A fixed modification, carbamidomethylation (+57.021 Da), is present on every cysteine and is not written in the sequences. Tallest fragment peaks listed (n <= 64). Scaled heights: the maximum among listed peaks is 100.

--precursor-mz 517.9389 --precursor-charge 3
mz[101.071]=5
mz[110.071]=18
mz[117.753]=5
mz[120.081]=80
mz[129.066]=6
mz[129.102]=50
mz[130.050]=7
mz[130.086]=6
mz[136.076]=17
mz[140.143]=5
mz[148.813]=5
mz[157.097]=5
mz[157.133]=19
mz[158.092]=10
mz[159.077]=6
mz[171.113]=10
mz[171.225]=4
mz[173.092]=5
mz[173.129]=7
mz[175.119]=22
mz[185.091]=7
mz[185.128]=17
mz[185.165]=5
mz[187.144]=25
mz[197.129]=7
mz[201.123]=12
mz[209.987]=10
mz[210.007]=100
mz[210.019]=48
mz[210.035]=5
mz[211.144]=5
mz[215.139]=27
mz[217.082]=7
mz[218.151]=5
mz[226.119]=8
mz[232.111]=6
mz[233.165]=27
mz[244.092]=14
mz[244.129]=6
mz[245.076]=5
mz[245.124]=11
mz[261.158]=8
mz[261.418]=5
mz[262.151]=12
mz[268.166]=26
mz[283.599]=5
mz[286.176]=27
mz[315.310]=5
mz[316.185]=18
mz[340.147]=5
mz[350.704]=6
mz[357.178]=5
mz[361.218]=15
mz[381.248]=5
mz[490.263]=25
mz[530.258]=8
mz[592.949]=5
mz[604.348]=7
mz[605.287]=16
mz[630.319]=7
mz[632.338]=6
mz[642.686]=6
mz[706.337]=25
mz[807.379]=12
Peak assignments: 175.12 (y1+ +R); 262.15 (y2+ +S); 361.22 (y3+ +V); 490.26 (y4+ +E); 605.29 (y5+ +D); 706.34 (y6+ +T); 807.38 (y7+ +T); 261.16 (b2+ +LF); 632.34 (b5+ +KDQ); 158.09 (y1-NH3+); 245.12 (y2-NH3+); 244.13 (b4-NH3++); 233.17 (a2+); 604.35 (a5+); 316.19 (int. LTT); 357.18 (int. DQL); 101.07 (Q immonium); 120.08 (F immonium)
Suggested sequence: LFKDQLTTDEVSR
Confidence in the match: very strong
Alternative assignments: none
Modifications: none
Calculated mass: 1550.7940 Da
Explained intensity: 34%
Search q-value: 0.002

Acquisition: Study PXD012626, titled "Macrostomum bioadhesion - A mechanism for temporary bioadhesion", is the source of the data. The sample material stems from Macrostomum lignano. The sample: strain: DV1. The protein sample was treated with trypsin for digestion. How were the spectra acquired? On Q Exactive, using HCD.